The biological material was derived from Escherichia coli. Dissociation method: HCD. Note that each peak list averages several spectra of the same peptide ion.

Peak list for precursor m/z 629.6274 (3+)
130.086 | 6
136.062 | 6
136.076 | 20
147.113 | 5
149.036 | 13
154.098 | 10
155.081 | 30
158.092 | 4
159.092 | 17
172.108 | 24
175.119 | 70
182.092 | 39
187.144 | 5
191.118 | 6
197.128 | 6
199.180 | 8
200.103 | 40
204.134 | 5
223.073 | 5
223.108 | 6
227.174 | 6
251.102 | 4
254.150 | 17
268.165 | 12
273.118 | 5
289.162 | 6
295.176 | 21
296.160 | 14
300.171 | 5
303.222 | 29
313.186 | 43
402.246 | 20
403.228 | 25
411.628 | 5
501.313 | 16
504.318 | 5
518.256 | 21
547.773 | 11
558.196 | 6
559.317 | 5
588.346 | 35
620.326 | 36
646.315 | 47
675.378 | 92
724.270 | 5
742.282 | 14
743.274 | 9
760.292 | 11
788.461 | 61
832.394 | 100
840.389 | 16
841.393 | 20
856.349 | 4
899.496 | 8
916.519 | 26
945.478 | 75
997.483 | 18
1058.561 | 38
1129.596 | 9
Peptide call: MT(ph)NNDTTLQLSSVLNR
ID confidence: 65%
Runners-up: MTNNDT(ph)TLQLSSVLNR 20%; MTNNDTT(ph)LQLSSVLNR 15%
Organism: Escherichia coli
Peak labels, assuming the first: y1 = 175.119, y2 = 289.162, y3 = 402.246, y4 = 501.313, y5 = 588.346, y6 = 675.378, y7 = 788.461, y8 = 916.519, y1-17 = 158.092, y8-17 = 899.496, b5-98 = 558.196, b7-98 = 760.292